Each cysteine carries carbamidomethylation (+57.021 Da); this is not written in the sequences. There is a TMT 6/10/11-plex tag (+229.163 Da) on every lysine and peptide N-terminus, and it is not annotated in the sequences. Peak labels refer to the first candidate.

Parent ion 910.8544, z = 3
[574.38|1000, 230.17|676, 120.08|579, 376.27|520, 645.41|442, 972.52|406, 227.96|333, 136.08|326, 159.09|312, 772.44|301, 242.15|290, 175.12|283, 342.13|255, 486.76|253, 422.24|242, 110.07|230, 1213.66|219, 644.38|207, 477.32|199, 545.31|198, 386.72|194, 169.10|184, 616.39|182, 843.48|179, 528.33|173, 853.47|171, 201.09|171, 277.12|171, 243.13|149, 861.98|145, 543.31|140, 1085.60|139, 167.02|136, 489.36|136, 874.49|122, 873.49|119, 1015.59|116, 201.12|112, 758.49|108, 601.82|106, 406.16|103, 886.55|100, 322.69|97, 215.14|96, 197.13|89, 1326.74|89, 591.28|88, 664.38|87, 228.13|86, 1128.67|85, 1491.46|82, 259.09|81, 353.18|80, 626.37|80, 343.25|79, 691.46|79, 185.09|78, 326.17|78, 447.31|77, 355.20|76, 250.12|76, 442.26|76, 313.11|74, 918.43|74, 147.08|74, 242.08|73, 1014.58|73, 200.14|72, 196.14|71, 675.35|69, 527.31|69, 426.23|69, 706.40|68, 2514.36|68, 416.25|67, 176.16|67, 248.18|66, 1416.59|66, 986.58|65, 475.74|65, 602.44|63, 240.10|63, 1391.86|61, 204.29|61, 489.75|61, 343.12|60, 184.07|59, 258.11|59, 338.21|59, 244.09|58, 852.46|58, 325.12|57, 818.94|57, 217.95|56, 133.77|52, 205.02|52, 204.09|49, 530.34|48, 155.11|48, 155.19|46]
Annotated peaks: F immonium 120.08; cleaved tag 230.17; y1 376.27; FEE internal 406.16; y2 477.32; b3 545.31; y3 574.38; a4 616.39; b4-H2O 626.37; b4 644.38; y4 645.41; y5 758.49; b5 772.44; b6 843.48; y6 886.55; b7 972.52; b8 1085.60; b9 1213.66; b10 1326.74
Best match: DLSVQAELQIFEELQLAPTK
P(correct): 90%
PTMs: only the fixed ones
Chemical formula: C118[13C]8H206N26[15N]2O38
Calculated monoisotopic mass: 2729.5257 Da
Mass error: +5.7 ppm
Bonds covered: 14 of 19
Source protein: Nuclear pore membrane glycoprotein 210 (Gp210, A1Z6H7)
Residues: 405-424
Neutral mass: 2729.541 Da

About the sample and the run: The sample was prepared from Drosophila melanogaster. Sample details: material: embryos; time: 18-24 h after egg laying; extract: anti-HA immunoprecipitation; mixed conditions: BRWD3-HA IP and Oregon-R control IP, 3 replicates each. Digestion protease: trypsin. Precursors were fragmented using HCD; instrument: Orbitrap Fusion.